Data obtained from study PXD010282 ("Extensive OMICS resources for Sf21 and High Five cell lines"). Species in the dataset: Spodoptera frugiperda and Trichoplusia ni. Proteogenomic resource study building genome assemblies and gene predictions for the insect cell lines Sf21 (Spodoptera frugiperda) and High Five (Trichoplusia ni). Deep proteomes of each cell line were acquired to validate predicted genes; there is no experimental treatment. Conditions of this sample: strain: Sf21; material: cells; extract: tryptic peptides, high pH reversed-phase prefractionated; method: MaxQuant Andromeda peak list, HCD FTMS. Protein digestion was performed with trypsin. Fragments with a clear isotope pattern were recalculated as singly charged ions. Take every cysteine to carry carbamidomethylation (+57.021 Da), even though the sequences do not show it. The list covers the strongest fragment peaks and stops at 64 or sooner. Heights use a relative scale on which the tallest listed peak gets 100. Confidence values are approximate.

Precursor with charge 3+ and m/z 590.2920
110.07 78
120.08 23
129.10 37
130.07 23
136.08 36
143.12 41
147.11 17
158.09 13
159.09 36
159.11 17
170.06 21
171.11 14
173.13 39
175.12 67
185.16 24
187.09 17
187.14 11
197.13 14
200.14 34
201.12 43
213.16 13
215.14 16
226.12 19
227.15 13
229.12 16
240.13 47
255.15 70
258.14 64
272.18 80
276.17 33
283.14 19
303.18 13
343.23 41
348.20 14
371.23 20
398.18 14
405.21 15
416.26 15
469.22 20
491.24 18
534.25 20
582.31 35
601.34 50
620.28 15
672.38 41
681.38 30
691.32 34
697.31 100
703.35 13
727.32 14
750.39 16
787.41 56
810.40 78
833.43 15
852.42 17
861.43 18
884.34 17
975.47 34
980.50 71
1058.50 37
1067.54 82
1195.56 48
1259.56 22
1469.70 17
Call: WLPLHM[Oxidation]NGLAECGVR
Conf.: very high, 99%
PTMs: oxidation on M6
Elemental formula: C77H121N23O21S2
Bonds covered: 8 of 14
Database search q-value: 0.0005
Peaks accounted for:
110.07 78 immonium H
120.08 23 unassigned
129.10 37 unassigned
130.07 23 unassigned
136.08 36 unassigned
143.12 41 unassigned
147.11 17 unassigned
158.09 13 y1-NH3
159.09 36 immonium W
159.11 17 unassigned
170.06 21 unassigned
171.11 14 unassigned
173.13 39 unassigned
175.12 67 y1
185.16 24 unassigned
187.09 17 unassigned
187.14 11 unassigned
197.13 14 unassigned
200.14 34 unassigned
201.12 43 unassigned
213.16 13 unassigned
215.14 16 unassigned
226.12 19 unassigned
227.15 13 unassigned
229.12 16 unassigned
240.13 47 unassigned
255.15 70 unassigned
258.14 64 unassigned
272.18 80 a2
276.17 33 unassigned
283.14 19 unassigned
303.18 13 unassigned
343.23 41 unassigned
348.20 14 internal PLH
371.23 20 unassigned
398.18 14 internal LHM[Oxidation]
405.21 15 unassigned
416.26 15 unassigned
469.22 20 unassigned
491.24 18 y4
534.25 20 unassigned
582.31 35 unassigned
601.34 50 unassigned
620.28 15 y5
672.38 41 unassigned
681.38 30 unassigned
691.32 34 y6
697.31 100 unassigned
703.35 13 unassigned
727.32 14 unassigned
750.39 16 unassigned
787.41 56 unassigned
810.40 78 unassigned
833.43 15 unassigned
852.42 17 unassigned
861.43 18 y8
884.34 17 unassigned
975.47 34 y9
980.50 71 unassigned
1058.50 37 y10-CH4SO
1067.54 82 unassigned
1195.56 48 y11-CH4SO
1259.56 22 y11
1469.70 17 y13